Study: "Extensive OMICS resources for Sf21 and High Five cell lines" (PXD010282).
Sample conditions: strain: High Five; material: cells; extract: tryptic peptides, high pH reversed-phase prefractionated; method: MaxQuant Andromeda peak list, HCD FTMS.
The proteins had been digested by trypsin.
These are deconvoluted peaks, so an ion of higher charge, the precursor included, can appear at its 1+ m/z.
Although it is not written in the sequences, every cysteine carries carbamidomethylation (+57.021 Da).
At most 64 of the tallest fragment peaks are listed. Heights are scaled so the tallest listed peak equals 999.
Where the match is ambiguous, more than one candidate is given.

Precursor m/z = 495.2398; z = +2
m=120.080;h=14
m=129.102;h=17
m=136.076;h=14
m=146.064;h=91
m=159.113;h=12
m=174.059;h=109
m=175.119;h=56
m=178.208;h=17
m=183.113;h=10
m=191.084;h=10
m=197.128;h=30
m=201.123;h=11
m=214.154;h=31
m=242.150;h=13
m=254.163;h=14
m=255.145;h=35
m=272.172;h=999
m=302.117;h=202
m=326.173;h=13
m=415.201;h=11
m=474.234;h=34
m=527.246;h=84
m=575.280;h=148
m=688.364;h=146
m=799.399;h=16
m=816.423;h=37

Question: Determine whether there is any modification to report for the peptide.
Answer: Yes. Present: acetylation on the N-terminus.

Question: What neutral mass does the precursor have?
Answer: 988.465 Da, the result of (m/z minus 1.00728) times 2.

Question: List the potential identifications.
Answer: (+42.01)-MQLTSDPR, 99%

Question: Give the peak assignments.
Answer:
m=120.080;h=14 [n/a]
m=129.102;h=17 [n/a]
m=136.076;h=14 [n/a]
m=146.064;h=91 [a1+]
m=159.113;h=12 [n/a]
m=174.059;h=109 [b1+]
m=175.119;h=56 [y1+]
m=178.208;h=17 [n/a]
m=183.113;h=10 [n/a]
m=191.084;h=10 [n/a]
m=197.128;h=30 [n/a]
m=201.123;h=11 [n/a]
m=214.154;h=31 [int. QL-CO]
m=242.150;h=13 [int. QL]
m=254.163;h=14 [y2-H2O+]
m=255.145;h=35 [y2-NH3+]
m=272.172;h=999 [y2+]
m=302.117;h=202 [b2+]
m=326.173;h=13 [n/a]
m=415.201;h=11 [b3+]
m=474.234;h=34 [y4+]
m=527.246;h=84 [n/a]
m=575.280;h=148 [y5+]
m=688.364;h=146 [y6+]
m=799.399;h=16 [y7-NH3+]
m=816.423;h=37 [y7+]

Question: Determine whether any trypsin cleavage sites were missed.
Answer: No, none.

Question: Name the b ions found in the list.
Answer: b1, b2 and b3.

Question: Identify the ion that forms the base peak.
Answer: Assignment for m/z 272.172: y2+, i.e. the last 2 residues (PR), charge 1+.